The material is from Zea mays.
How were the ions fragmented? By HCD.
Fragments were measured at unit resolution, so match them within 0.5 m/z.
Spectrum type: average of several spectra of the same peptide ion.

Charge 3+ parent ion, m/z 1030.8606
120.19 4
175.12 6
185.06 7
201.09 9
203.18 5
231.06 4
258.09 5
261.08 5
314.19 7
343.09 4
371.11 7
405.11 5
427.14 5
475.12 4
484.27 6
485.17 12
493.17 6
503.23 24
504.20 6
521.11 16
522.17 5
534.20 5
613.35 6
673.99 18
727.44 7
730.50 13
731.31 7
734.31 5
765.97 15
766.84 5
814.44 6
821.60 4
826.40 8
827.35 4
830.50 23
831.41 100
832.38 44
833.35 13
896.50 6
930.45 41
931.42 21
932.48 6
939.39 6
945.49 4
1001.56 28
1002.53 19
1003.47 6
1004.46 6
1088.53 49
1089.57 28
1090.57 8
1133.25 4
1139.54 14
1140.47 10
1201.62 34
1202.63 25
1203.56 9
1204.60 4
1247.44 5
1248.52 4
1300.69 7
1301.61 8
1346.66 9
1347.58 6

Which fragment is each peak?
y1 (175.12) | y3 (405.11) | y3^2+ (203.18) | y4 (534.20) | y6 (734.31) | y7 (831.41) | y8 (930.45) | y9 (1001.56) | y10 (1088.53) | y11 (1201.62) | y12 (1300.69) | b6 (521.11) | b10 (1004.46) | b12 (1247.44) | b13 (1346.66) | b13^2+ (673.99) | b14^2+ (730.50) | b15^2+ (765.97) | b16^2+ (830.50) | b18^2+ (945.49) | y7-NH3 (814.44) | b6-H2O (503.23) | a6 (493.17) | F immonium (120.19) | b6-H2O isotope (504.20) | b6 isotope (522.17) | y7 isotope (832.38) | y8 isotope (931.42) | y9 isotope (1002.53) | y10 isotope (1089.57) | y11 isotope (1202.63) | b12 isotope (1248.52) | b13 isotope (1347.58)

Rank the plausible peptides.
  GTSFGAPC[Carbamidomethyl]LLENVLAEMVISAVPSIEMVR: 98%